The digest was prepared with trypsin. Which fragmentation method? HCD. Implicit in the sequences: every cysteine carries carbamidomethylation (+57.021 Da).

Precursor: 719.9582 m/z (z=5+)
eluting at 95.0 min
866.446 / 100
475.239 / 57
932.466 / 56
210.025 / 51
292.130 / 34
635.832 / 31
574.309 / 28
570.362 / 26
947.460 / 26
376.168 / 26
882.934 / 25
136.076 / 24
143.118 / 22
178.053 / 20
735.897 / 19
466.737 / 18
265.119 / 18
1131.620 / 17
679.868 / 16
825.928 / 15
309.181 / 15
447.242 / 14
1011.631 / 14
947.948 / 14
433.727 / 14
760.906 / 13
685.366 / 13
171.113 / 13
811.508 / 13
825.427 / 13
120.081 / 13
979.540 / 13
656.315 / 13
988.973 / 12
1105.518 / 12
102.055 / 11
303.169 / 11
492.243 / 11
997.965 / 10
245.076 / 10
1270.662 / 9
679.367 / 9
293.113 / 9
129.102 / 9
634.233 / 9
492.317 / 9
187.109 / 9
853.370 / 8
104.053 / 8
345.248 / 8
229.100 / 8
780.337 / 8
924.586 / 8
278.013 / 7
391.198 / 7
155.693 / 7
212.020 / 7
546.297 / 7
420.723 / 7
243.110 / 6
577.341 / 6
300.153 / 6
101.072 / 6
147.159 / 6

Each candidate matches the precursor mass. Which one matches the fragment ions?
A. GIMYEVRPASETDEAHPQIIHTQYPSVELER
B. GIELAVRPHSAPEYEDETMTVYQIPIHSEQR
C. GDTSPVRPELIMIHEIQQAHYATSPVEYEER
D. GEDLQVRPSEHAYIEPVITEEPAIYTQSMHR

The answer is B.

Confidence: very strong, 99%
Peaks accounted for: 866.446 y_7, 635.832 y_10++, 947.460 b_17++, 882.934 b_16++, 136.076 immonium Y, 143.118 a_2, 735.897 y_12++, 1131.620 b_11, 825.928 b_15++ 13C, 433.727 y_7++, 760.906 b_14++, 685.366 y_11++, 171.113 b_2, 825.427 b_15++, 979.540 y_8, 656.315 y_5, 988.973 b_18-H2O++, 1105.518 b_20-NH3++, 102.055 immonium E, 492.243 internal TVYQ, 997.965 b_18++, 1270.662 y_10, 679.367 b_13++, 634.233 internal PEYED, 104.053 immonium M, 391.198 internal VYQ, 300.153 b_3, 101.072 immonium Q